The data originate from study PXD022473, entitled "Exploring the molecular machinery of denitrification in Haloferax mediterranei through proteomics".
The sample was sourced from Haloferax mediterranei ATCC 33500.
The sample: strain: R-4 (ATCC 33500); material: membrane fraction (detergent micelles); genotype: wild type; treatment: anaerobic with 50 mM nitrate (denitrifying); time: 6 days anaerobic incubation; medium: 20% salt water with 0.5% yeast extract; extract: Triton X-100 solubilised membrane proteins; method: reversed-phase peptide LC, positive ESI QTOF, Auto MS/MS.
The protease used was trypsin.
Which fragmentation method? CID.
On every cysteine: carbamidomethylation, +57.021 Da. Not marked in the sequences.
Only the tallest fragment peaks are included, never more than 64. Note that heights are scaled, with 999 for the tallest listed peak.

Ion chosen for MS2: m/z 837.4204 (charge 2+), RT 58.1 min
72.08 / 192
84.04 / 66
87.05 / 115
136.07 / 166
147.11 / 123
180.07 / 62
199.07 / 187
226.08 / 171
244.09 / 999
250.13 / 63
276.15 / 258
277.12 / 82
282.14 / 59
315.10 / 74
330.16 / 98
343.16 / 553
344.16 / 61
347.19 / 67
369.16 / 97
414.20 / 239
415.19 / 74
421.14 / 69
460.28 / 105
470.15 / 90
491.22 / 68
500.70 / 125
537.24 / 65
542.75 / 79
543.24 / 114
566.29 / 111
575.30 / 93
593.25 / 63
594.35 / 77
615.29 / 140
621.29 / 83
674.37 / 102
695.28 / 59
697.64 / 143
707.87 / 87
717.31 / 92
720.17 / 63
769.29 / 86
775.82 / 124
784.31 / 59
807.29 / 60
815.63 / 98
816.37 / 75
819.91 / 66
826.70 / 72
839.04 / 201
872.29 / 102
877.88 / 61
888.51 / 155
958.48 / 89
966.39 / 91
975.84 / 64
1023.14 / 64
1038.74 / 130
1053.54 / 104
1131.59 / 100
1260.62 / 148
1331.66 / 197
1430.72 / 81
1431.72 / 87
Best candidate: NEVAENETIVDIAEK
Confidence: secure, 99%
Mods: none; Molecular formula: C70H116N18O29; Intensity explained: 52%; Bond coverage: 11 of 14; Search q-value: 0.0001; Protein: 2,5-diketo-D-gluconate reductase B (dkgB, I3R7V6); Protein's organism: Haloferax mediterranei; Precursor neutral mass: 1672.826 Da; Residues the ladder does not order: N1-E2, N6-E7, T8-I9
Fragment ions:
b2: 244.09
b3: 343.16
y2: 276.15
b4: 414.20
y12: 1331.66
imm V: 72.08
b2-H2O: 226.08
y8: 888.51
y11: 1260.62
y1: 147.11
b5: 543.24
y10²⁺: 566.29
y4: 460.28
y6: 674.37
y10: 1131.59
y3-NH3: 330.16
y5: 575.30
y13 iso1: 1431.72
b7-NH3: 769.29
y13: 1430.72
y3: 347.19
imm E-H2O: 84.04